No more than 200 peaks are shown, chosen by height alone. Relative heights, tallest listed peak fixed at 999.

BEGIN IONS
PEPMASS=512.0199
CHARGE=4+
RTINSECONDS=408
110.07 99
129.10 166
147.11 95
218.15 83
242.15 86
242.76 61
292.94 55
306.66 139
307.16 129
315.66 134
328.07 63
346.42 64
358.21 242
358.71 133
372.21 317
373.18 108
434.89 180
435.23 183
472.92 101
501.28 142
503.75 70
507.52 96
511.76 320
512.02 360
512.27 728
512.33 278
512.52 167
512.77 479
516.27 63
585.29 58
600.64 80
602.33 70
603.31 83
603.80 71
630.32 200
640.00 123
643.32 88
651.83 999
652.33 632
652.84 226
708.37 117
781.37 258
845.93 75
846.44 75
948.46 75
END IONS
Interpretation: RSEKELPARHEEVEHAK
Certainty: very high
Molecular formula: C86H141N29O29; Precursor error: +2.7 ppm; Intensity explained: 67%; Cleavages seen: 8 of 16; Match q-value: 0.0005; From protein: Glutamate synthase (NADPH/NADH) small chain (SAMN02745219_02206, A0A1M6I5E3); Residues: 317-333; Measured neutral mass: 2044.050 Da; Order not shown by the fragments: R1-E3, A8-E14
Fragment annotation: {"147.11": "y1", "218.15": "y2", "603.31": "y10(2+)", "651.83": "y11(2+)", "434.89": "y11(3+)", "708.37": "y12(2+)", "373.18": "b3", "501.28": "b4", "630.32": "b5", "315.66": "b5(2+)", "372.21": "b6(2+)", "845.93": "b14(2+)", "129.10": "y1-H2O", "643.32": "y11-NH3(2+)", "306.66": "b5-H2O(2+)", "602.33": "a5", "507.52": "parent-H2O(4+)", "512.02": "parent(4+)", "110.07": "immonium H", "435.23": "y11(3+)+i", "512.27": "parent(4+)+i", "512.52": "parent(4+)+2i", "603.80": "y10(2+)+i", "652.33": "y11(2+)+i", "652.84": "y11(2+)+2i", "846.44": "b14(2+)+i"}

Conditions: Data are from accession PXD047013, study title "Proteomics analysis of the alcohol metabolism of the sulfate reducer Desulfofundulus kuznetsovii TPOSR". Origin (species): Desulfofundulus sp. TPOSR. Sample conditions: strain: TPOSR (DSM 110707); genome: GCF_011393055.1; material: cells; treatment: lactate (20 mM) as electron donor; time: mid-exponential phase. The protease used was trypsin. Peptides were fragmented with HCD and the spectra were recorded on Orbitrap Exploris 480.